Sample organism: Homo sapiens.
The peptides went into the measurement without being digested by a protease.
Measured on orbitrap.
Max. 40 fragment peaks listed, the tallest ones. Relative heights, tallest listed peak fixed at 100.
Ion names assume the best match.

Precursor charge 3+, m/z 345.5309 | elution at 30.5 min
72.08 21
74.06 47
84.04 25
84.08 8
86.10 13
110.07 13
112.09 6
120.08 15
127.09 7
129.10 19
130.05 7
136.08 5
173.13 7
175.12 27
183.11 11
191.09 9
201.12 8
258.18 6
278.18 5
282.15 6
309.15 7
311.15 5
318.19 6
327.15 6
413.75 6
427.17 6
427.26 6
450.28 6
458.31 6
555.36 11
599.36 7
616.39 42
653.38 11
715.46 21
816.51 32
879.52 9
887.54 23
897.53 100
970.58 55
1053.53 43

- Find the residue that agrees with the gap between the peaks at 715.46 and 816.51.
  A gap of 101.05 fits threonine (T), residue mass 101.05.

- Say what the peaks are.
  [(175.12, "y1"), (258.18, "y4²⁺"), (616.39, "y5"), (715.46, "y6"), (816.51, "y7"), (887.54, "y8"), (599.36, "y5-NH3"), (191.09, "a2"), (72.08, "imm. V"), (74.06, "imm. T"), (86.10, "imm. L/I"), (112.09, "imm. R-NH3")]

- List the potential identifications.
  M[+15.9949]ATVTALRR - 0.99

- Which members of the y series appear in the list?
  y1, y4, y5, y6, y7 and y8.

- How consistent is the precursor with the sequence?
  Error in ppm: +0.6 (calculated m/z 345.5307).

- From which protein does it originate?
  Fructose-bisphosphate aldolase C (ALDOC, P09972), residues 251 to 259 (other genes whose proteins hold it: 1).

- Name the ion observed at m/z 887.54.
  The ion observed at m/z 887.54 is y8. It represents the last 8 residues (ATVTALRR), charge 1+.